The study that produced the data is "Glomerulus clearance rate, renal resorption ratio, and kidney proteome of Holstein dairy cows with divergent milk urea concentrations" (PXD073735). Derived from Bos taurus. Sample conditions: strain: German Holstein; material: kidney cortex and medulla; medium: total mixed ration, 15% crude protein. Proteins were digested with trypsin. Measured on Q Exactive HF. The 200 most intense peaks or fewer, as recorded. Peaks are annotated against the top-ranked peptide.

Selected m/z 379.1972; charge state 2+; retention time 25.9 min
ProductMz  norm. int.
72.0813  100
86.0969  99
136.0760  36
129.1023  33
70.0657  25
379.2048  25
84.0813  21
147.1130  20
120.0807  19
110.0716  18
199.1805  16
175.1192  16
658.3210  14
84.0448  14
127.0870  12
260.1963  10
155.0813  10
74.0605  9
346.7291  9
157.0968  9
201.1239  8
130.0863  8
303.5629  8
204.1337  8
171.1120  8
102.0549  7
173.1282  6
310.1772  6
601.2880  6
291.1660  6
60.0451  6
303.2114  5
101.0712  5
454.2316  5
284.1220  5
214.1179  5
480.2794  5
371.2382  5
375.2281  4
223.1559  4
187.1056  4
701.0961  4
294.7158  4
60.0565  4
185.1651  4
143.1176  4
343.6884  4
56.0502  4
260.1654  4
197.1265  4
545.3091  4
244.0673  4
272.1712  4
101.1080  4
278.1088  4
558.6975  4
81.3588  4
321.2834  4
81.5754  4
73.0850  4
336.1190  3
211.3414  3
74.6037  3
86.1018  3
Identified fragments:
| m/z | ion |
|---|---|
| 60.0451 | imm(S) |
| 72.0813 | imm(V) |
| 73.0850 | imm(V) 13C |
| 84.0813 | imm(K-NH3) |
| 101.1080 | imm(K) |
| 120.0807 | imm(F) |
| 129.1023 | a2 |
| 130.0863 | y1-NH3 |
| 136.0760 | imm(Y) |
| 147.1130 | y1 |
| 157.0968 | b2 |
| 291.1660 | y3 |
| 454.2316 | y4 |
| 658.3210 | y6 |
Best candidate: VGFYGSK
Confidence in the match: highly likely
Modified residues: none | Error: -1.0 ppm | Matched intensity: 39% | Source protein: Dedicator of cytokinesis 8 (DOCK8, E1BNA6) | Observed mass: 756.380 Da | Order not shown by the fragments: G5-S6